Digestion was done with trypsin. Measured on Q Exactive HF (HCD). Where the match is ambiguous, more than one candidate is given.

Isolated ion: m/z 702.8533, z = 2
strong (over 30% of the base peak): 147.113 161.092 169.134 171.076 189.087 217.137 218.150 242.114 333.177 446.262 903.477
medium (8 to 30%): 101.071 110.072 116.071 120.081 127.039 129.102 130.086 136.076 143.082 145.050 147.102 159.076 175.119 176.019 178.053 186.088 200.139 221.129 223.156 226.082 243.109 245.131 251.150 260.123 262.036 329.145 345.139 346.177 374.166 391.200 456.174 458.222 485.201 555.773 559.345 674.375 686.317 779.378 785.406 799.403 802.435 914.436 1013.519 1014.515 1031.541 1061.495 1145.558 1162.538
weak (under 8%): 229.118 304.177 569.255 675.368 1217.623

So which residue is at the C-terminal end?
K (lysine).

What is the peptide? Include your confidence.
- TSANQTQDIIDAK (almost certain)

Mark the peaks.
147.113 (y(1)), 218.150 (y(2)), 333.177 (y(3)), 446.262 (y(4)), 559.345 (y(5)), 674.375 (y(6)), 802.435 (y(7)), 903.477 (y(8)), 1031.541 (y(9)), 189.087 (b(2)), 260.123 (b(3)), 374.166 (b(4)), 129.102 (y(1)-18), 130.086 (y(1)-17), 200.139 (y(2)-18), 785.406 (y(7)-17), 1013.519 (y(9)-18), 1014.515 (y(9)-17), 171.076 (b(2)-18), 242.114 (b(3)-18), 485.201 (b(5)-17), 161.092 (a(2)), 159.076 (internal SA), 186.088 (internal AN), 229.118 (internal DI), 243.109 (internal NQ), 345.139 (internal TQD), 458.222 (internal TQDI), 101.071 (Imm-Q)

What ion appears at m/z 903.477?
Peak at m/z 903.477, assigned y(8): the last 8 residues (TQDIIDAK), charge 1+.

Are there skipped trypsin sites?
No missed sites.

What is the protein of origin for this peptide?
Uncharacterized protein (CHLRE_09g392282v5, A0A2K3DE97), residues 2156 to 2168.